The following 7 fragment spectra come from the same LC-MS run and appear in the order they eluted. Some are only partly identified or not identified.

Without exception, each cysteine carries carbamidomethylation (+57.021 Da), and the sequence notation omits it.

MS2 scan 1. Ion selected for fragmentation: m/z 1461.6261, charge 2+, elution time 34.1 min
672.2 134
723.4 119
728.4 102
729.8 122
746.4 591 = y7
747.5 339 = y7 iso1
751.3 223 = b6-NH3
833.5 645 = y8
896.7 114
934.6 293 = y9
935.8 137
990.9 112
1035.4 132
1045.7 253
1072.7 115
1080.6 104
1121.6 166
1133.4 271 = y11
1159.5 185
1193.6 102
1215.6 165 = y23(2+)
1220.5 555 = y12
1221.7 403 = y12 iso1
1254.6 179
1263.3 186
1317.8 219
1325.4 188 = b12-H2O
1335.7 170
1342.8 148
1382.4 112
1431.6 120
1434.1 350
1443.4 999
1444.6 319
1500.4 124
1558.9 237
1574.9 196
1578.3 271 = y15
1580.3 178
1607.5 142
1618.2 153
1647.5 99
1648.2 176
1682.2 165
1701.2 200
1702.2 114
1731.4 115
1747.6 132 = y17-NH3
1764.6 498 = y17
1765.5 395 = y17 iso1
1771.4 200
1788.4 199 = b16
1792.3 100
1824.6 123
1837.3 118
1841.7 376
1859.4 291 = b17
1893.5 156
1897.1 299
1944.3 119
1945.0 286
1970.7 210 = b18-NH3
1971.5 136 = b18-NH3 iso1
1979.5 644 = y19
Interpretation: FQESEFSSSQGEDENSAQTSPMASVNK at M+1 [0.90]

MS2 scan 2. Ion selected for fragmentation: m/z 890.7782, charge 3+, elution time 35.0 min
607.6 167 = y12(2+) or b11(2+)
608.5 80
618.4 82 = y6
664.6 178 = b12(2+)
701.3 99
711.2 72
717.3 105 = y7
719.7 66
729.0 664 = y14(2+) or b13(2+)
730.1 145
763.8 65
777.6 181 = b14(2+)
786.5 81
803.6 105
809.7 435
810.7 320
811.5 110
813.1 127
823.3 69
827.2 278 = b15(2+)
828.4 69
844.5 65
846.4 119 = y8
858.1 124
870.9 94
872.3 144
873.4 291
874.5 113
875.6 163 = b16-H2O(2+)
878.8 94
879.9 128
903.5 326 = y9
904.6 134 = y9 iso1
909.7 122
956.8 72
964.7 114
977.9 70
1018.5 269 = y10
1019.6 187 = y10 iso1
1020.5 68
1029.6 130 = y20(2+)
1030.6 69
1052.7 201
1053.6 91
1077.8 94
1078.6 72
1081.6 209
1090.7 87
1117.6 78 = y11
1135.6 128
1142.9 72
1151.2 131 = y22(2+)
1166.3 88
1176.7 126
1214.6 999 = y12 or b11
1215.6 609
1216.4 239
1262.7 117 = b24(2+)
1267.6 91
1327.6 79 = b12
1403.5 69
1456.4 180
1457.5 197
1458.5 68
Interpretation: LQKQDGDRDSALEPVN(deam)GEVTDAALK [0.95]

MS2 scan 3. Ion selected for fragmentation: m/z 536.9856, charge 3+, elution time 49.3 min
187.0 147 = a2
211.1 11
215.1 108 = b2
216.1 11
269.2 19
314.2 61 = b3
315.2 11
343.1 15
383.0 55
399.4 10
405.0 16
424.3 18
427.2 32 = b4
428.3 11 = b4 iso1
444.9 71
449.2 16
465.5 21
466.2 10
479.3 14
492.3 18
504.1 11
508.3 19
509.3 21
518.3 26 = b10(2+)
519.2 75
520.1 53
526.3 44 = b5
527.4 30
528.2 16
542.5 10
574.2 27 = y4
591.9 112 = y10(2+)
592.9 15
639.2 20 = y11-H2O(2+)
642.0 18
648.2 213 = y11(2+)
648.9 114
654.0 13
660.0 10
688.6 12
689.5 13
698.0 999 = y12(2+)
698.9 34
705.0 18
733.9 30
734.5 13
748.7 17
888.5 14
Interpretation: TLVLVPLLAN(deam)NRER [0.30]; or TLVLVPLLANN(deam)RER [0.05]
Localization is not certain.

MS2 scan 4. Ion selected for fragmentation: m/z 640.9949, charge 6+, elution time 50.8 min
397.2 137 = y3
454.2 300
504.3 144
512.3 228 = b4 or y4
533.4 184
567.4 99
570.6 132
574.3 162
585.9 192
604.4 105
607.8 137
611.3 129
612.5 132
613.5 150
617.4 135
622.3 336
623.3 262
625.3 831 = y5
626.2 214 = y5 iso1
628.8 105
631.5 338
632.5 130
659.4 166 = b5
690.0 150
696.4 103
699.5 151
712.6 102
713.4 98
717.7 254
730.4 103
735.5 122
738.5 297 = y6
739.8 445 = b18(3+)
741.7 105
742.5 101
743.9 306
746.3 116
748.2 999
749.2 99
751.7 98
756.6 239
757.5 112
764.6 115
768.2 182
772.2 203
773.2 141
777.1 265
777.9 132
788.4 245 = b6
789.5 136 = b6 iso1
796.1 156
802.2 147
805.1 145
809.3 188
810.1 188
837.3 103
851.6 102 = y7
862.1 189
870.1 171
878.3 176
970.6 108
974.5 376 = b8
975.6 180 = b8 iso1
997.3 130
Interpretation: LRELFEADPERFNHFSLNLNTNHGHILLDYSK at M+1 [0.85]

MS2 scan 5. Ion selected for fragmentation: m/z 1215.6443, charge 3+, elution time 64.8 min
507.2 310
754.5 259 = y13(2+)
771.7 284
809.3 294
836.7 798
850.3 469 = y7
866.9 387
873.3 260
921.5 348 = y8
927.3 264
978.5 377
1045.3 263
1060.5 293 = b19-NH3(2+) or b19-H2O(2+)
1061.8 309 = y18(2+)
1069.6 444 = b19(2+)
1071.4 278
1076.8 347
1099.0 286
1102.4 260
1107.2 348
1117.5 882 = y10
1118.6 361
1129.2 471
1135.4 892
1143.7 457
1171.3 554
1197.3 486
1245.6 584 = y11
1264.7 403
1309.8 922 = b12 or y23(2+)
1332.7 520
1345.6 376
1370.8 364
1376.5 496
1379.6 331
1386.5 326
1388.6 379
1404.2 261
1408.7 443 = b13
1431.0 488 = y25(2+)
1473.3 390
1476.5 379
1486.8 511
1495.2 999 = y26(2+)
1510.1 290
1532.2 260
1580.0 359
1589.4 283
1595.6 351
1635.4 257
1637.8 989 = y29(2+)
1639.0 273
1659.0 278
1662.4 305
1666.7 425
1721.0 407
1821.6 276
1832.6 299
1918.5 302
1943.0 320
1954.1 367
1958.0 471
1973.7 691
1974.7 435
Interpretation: KIKVSVEQIANVVLYSSDYYVKPVASEETQEK at M+1 [0.90]

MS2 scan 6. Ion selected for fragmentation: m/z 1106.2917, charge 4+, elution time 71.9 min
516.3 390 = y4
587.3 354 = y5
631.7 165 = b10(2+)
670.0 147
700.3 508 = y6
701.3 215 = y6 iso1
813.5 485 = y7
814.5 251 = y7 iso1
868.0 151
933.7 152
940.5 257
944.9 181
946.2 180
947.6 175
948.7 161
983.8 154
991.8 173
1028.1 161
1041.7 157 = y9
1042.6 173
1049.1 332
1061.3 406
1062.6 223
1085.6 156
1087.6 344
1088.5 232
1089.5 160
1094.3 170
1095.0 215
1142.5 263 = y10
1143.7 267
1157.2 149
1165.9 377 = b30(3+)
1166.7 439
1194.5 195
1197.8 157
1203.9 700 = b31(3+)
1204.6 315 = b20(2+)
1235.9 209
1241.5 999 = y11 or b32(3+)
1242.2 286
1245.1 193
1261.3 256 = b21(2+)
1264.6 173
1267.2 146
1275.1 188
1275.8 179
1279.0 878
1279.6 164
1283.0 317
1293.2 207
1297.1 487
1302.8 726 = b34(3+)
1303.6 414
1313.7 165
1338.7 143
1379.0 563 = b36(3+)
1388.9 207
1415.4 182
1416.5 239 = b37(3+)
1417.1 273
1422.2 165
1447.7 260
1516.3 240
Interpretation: NRSPNKEIYCHMTCATDTNNIQVVFDAVTDIIIANNLR at M+1 [0.85]

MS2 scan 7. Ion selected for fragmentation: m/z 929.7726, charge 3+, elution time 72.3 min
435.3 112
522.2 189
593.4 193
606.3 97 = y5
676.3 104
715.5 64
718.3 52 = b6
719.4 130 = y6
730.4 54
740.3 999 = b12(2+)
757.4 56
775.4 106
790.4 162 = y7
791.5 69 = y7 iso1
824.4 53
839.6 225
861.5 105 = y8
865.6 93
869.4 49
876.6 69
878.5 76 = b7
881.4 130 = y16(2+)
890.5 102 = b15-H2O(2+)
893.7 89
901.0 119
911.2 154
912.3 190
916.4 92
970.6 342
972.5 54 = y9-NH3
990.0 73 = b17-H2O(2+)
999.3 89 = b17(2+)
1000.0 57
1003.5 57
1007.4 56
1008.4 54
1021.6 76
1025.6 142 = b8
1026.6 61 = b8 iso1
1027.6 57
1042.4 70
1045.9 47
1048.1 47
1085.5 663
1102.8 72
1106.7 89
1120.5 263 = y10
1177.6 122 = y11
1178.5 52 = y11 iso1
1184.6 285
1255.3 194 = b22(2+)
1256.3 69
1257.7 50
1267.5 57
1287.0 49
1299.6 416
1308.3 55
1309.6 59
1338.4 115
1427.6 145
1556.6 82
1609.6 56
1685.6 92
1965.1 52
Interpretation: VLLDNYCFPENLMGMQAAIEQAMK at M+1 [0.90]

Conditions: In terms of species, the sample is from Rattus norvegicus. The study tests whether topical eye drops of DHED, a retina-targeted prodrug of 17β-estradiol, protect visual function and the retinal proteome after optic nerve crush in ovariectomized middle-aged female Brown Norway rats. Retinas from crushed and contralateral eyes of sham-operated rats, crushed eyes of ovariectomized rats given DHED or vehicle, and retinas of young intact females as a reference were analysed by label-free shotgun proteomics. The sample: strain: Brown Norway; material: retina. Cleaved with trypsin. For these measurements the instrument was LTQ Orbitrap Velos. MS2 resolution: low (0.5 m/z tolerance).